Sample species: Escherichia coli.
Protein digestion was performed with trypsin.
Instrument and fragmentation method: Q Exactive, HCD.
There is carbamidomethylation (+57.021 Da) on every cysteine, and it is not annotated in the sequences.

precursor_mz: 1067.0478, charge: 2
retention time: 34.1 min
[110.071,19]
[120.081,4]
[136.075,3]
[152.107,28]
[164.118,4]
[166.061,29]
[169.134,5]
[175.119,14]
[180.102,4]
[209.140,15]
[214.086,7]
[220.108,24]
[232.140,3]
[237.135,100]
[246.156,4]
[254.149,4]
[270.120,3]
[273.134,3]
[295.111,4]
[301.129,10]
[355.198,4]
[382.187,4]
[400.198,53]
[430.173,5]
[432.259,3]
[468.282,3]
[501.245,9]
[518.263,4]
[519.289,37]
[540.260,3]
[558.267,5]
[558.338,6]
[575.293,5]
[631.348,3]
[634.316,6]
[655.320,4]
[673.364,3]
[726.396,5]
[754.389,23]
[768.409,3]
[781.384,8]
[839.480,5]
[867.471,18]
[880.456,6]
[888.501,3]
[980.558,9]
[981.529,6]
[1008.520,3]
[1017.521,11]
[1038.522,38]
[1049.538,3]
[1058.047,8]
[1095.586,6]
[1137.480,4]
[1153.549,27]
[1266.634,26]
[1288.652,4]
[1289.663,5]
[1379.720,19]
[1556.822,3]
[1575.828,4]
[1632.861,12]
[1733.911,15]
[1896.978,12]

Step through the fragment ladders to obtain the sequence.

A precursor at m/z 1067.0478 with charge 2+ means a neutral mass of 2132.081 Da.

y ladder as read from the C-terminus, with water plus a proton (19.018) as the base:
y1 175.119: +156.101 = R
y2 246.156: +71.037 = A
y4 432.259: +186.103 = a gap consistent with S + V
y5 519.289: +87.030 = S
y6 634.316: +115.027 = D
y7 781.384: +147.068 = F
y8 880.456: +99.072 = V
y10 1038.522: +158.066 = a gap consistent with A + S, or G + T
y11 1153.549: +115.027 = D
y12 1266.634: +113.085 = L/I
y13 1379.720: +113.086 = L/I
y? 1575.828: +196.108 = a gap consistent with P + V
y? 1632.861: +57.033 = G
y? 1733.911: +101.050 = T
y? 1896.978: +163.067 = Y
Whole peptide (MH+) minus the last y ion: 236.11 = a gap consistent with H + V

Stepping through the b ions from the N-terminus, beginning from a proton (1.007):
b2 237.135: +236.128 = a gap consistent with H + V
b3 400.198: +163.063 = Y
b4 501.245: +101.047 = T
b5 558.267: +57.022 = G
b? 754.389: +196.122 = a gap consistent with P + V
b? 867.471: +113.082 = L/I
b? 980.558: +113.087 = L/I
b? 1095.586: +115.028 = D

Sequence with mass gaps: <236.128>YTG<196.122>LLD<158.066>VFDS<186.103>AR. L = Leu or Ile.

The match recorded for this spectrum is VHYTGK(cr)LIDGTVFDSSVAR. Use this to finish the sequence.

236.128: VH, 236.127 by calculation
196.122: K(cr), 196.121 by calculation
158.066: GT, 158.069 by calculation
186.103: SV, 186.100 by calculation
Its calculated mass is 2132.090 Da, and the precursor gives 2132.081.

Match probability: 99%
Peak identities:
175.12  y1
246.16  y2
432.26  y4
519.29  y5
634.32  y6
781.38  y7
880.46  y8
1038.52  y10
1153.55  y11
1266.63  y12
1379.72  y13
1575.83  y14
1632.86  y15
1733.91  y16
1896.98  y17
1017.52  y18^2
237.14  b2
400.20  b3
501.25  b4
558.27  b5
754.39  b6
867.47  b7
980.56  b8
1095.59  b9
1008.52  y18-18^2
382.19  b3-18
540.26  b5-18
209.14  a2
726.40  a6
839.48  a7
1058.05  precursor-18^2
254.15  int(GK(cr))
273.13  int(HY-28)
301.13  int(HY)
355.20  int(TGK(cr))
468.28  int(TGK(cr)L)
518.26  int(YTGK(cr))
110.07  immonium H
120.08  immonium F
136.08  immonium Y